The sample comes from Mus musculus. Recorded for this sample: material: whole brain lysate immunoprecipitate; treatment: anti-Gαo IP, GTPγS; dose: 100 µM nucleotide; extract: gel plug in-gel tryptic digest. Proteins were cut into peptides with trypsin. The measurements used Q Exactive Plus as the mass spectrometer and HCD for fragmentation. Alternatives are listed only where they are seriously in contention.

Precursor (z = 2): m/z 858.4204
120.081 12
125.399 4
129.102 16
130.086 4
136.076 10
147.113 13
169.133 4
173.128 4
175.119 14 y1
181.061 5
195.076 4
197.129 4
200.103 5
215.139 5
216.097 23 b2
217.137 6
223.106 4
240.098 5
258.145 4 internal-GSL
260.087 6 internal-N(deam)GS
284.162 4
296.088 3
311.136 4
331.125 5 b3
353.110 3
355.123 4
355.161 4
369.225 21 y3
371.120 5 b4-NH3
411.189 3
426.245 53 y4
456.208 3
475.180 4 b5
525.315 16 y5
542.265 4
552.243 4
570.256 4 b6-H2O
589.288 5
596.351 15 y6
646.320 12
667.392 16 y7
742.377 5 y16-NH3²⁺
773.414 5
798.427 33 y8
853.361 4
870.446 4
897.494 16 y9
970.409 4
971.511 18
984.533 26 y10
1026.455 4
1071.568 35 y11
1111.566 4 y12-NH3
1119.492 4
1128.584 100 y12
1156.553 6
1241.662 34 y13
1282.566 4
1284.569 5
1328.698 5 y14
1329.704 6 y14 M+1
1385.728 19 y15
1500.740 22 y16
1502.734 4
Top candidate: SQN(deam)GSLGSSVMAAVGPPR (near certain)
Modifications: deamidation on N3; Matched intensity: 69%; Protein: Signal-induced proliferation-associated 1-like protein 1 (Sipa1l1, Q8C0T5); Precursor neutral mass: 1714.826 Da; Order not shown by the fragments: S1-Q2